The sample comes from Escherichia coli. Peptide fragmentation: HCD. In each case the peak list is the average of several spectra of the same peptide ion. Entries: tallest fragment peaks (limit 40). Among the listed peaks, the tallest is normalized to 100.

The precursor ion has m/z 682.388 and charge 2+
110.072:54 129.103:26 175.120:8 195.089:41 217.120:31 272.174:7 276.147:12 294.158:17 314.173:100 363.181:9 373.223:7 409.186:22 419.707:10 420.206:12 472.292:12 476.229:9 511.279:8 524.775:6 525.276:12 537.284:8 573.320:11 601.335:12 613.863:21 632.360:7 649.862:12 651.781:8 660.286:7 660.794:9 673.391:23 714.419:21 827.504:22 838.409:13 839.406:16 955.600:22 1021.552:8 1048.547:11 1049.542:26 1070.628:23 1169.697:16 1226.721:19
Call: HGVDKLLEVTPR (prob. 0.99)
Mods: none | Elemental formula: C60H102N18O18 | Monoisotopic mass: 1362.7619 Da | Protein match: Protein HemY (hemY, P0ACB7) | Residues: 174-185 | Species: Escherichia coli | Stretches of unproven order: none
Matched peaks:
110.072 54 H immonium
129.103 26 n/a
175.120 8 y(1)
195.089 41 b(2)
217.120 31 n/a
272.174 7 y(2)
276.147 12 b(3)-H2O
294.158 17 b(3)
314.173 100 n/a
363.181 9 n/a
373.223 7 y(3)
409.186 22 b(4)
419.707 10 n/a
420.206 12 n/a
472.292 12 y(4)
476.229 9 n/a
511.279 8 n/a
524.775 6 n/a
525.276 12 n/a
537.284 8 b(5)
573.320 11 n/a
601.335 12 y(5)
613.863 21 y(11)++
632.360 7 b(6)-H2O
649.862 12 n/a
651.781 8 n/a
660.286 7 n/a
660.794 9 n/a
673.391 23 parent-H2O++
714.419 21 y(6)
827.504 22 y(7)
838.409 13 n/a
839.406 16 n/a
955.600 22 y(8)
1021.552 8 n/a
1048.547 11 n/a
1049.542 26 n/a
1070.628 23 y(9)
1169.697 16 y(10)
1226.721 19 y(11)